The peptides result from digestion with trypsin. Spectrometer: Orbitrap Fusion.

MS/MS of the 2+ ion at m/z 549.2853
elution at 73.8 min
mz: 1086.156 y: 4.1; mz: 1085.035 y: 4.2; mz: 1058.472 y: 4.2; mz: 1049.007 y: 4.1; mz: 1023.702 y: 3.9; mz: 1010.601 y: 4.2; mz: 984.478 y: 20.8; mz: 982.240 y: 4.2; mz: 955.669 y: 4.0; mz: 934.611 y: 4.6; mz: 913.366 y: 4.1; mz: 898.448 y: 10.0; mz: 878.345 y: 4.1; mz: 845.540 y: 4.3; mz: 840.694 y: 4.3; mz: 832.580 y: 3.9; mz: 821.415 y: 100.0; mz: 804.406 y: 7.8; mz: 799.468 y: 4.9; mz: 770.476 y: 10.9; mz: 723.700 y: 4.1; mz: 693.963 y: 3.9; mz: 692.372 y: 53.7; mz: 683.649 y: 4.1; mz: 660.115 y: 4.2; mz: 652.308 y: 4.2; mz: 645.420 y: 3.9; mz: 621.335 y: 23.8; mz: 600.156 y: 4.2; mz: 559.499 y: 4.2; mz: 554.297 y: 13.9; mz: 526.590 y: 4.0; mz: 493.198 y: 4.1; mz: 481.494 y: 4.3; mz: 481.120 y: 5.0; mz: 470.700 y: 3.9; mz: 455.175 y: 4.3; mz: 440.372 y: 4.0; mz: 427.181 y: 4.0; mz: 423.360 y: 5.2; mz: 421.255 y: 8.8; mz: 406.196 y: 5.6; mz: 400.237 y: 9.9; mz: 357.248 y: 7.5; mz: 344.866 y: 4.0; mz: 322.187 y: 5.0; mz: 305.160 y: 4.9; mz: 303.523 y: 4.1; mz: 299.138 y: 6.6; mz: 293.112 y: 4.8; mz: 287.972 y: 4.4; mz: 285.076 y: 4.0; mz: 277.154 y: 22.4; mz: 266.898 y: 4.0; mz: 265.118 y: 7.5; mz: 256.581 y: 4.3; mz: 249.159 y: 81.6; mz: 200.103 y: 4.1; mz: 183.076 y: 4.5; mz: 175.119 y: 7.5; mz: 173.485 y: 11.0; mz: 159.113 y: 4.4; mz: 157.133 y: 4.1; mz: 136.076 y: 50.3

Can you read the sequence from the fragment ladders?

For precursor m/z 549.2853 and charge 2+: neutral mass 1096.556 Da.

The y series is read from the C-terminus and starts from water plus a proton (19.018):
y1 175.119: +156.101 = R
y2 322.187: +147.068 = F
y3 421.255: +99.068 = V
y5 621.335: +200.080 = a gap that could be A + E, or C + P
y6 692.372: +71.037 = A
y7 821.415: +129.043 = E
y8 984.478: +163.063 = Y
Delta (MH+ - last y): 113.09 = L/I

The b series goes from the N-terminus, and its starting value is a proton (1.007):
b2 277.154: +276.147 = a gap that could be L/I + Y
b3 406.196: +129.042 = E

Reading, N- to C-terminus: LYEA[gap 200.080]VFR (unresolved stretches are given as masses). Mass does not tell L from I, so L stands for either.

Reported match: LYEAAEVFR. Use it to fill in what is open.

200.080 = AE (calculated 200.080)
Total: 1096.555 Da calculated, 1096.556 Da from the precursor.

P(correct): 99%
Fragment matches:
175.119,y1+
322.187,y2+
421.255,y3+
621.335,y5+
692.372,y6+
821.415,y7+
984.478,y8+
277.154,b2+
406.196,b3+
305.160,y2-NH3+
249.159,a2+
265.118,internal-YE-CO
293.112,internal-YE
136.076,imm(Y)